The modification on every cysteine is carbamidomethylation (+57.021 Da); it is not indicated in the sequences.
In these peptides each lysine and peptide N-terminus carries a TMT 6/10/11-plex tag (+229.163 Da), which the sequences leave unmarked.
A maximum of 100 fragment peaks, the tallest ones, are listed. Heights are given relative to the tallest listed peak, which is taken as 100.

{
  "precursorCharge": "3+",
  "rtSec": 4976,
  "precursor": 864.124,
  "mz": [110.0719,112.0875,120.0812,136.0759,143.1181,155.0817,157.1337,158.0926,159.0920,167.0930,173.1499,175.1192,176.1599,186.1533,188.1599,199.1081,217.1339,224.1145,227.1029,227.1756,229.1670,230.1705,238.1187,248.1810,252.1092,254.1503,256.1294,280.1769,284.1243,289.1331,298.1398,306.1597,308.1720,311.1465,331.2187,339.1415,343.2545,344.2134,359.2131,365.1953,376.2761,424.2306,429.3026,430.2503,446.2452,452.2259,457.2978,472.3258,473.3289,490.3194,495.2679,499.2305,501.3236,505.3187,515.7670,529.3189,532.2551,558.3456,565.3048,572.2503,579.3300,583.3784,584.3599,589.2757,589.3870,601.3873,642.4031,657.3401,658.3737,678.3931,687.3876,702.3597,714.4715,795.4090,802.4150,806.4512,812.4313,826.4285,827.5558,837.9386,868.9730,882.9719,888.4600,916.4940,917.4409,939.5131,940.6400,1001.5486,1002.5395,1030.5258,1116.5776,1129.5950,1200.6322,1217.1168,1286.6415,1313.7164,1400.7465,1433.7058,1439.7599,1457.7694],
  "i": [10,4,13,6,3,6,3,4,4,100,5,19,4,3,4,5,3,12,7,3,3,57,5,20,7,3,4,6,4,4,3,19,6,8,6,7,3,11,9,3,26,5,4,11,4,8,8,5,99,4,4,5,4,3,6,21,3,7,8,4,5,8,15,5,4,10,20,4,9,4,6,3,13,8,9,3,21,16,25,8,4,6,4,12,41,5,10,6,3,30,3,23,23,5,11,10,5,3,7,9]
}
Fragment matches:
112.0875	R-NH3 immonium
120.0812	F immonium
158.0926	y1-NH3
175.1192	y1
230.1705	intact tag
238.1187	internal-PGT-H2O
256.1294	internal-PGT
284.1243	internal-GPE
289.1331	y2-NH3
306.1597	y2
331.2187	a1
359.2131	b1
430.2503	b2
501.3236	a3
529.3189	b3
532.2551	y4
572.2503	y5-NH3
579.3300	b8^2+
589.2757	y5
642.4031	b4
702.3597	y6
795.4090	y14^2+
837.9386	b13^2+
888.4600	b14^2+
916.4940	y8
1001.5486	b7
1116.5776	y20^2+
1286.6415	y12
1433.7058	y13
Possible peptides:
* EAVLPFDRFPGTDTLLGPEMR, firm
Modifications: only the fixed ones
Molecular formula: C114[13C]4H185N28[15N]O34S
Bonds covered: 14 of 20
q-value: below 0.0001

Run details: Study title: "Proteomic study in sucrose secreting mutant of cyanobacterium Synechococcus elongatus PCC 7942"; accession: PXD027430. Source organism: Synechococcus elongatus PCC 7942 = FACHB-805. enzyme=trypsin. The data come from Q Exactive HF.